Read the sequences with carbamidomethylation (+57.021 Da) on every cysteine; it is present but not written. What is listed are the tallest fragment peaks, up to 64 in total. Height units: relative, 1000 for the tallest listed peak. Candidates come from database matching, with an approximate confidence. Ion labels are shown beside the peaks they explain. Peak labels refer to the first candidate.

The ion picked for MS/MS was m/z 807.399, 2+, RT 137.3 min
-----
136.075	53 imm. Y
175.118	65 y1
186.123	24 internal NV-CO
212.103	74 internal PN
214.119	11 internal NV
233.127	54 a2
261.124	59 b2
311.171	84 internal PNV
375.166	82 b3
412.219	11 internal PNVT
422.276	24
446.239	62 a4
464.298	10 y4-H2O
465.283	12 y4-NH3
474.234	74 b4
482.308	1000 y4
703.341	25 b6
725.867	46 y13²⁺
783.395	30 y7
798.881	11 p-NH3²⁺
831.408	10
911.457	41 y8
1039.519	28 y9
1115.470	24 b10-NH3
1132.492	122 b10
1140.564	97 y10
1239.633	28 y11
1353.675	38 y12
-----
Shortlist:
  YPNVTQQEGDPPIR (99%)
Modified residues: none; Formula: C70H108N20O24; Theoretical neutral mass: 1612.7845 Da; Share of listed intensity explained: 98%; Bonds covered: 9 of 13; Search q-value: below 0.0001; From protein: Metallo-beta-lactamase domain-containing protein (TRIADDRAFT_37642, B3RTI2); Protein positions: 149-162

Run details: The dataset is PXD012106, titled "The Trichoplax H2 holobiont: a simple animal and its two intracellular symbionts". Taxonomy: Trichoplax sp. H2. Sample conditions: material: whole animals. For digestion, trypsin was used. How were the spectra acquired? On Q Exactive, using HCD.